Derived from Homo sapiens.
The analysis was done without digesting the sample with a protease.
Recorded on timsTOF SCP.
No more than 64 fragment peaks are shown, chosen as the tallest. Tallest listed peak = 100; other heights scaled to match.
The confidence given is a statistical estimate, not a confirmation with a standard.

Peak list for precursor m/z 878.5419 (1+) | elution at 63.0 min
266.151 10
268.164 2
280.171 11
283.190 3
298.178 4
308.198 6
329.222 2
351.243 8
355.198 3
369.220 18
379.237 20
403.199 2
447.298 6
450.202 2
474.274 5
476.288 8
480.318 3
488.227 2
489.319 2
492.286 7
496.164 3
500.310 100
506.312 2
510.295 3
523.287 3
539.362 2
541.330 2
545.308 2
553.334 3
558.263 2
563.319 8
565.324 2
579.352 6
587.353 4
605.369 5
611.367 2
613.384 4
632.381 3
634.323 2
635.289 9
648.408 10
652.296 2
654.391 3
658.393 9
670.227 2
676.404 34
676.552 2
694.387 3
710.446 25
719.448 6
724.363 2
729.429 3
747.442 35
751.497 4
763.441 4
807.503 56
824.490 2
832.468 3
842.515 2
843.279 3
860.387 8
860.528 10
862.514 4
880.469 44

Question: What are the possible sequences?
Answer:
#1 APPLPSLAL (firm, 99%)

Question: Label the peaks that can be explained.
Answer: {"b3": 266.151, "LPS-18 internal": 280.171, "LPS internal": 298.178, "PPL internal": 308.198, "a4": 351.243, "PSLA internal": 369.220, "b4": 379.237, "b5": 476.288, "PPLPS internal": 492.286, "y5": 500.310, "b6-18": 545.308, "b6": 563.319, "PLPSLA internal": 579.352, "PPLPSL internal": 605.369, "a7": 648.408, "b7-18": 658.393, "b7": 676.404, "y7": 710.446, "a8": 719.448, "b8-18": 729.429, "b8": 747.442, "y8": 807.503, "prec-18": 860.528}

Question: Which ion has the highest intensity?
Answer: Identity of m/z 500.310: y5 - the last 5 residues (PSLAL), charge 1+.

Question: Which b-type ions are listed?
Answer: b3, b4, b5, b6, b7 and b8.

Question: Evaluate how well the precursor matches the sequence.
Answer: m/z calculated: 878.5346. Resulting error: +8.3 ppm.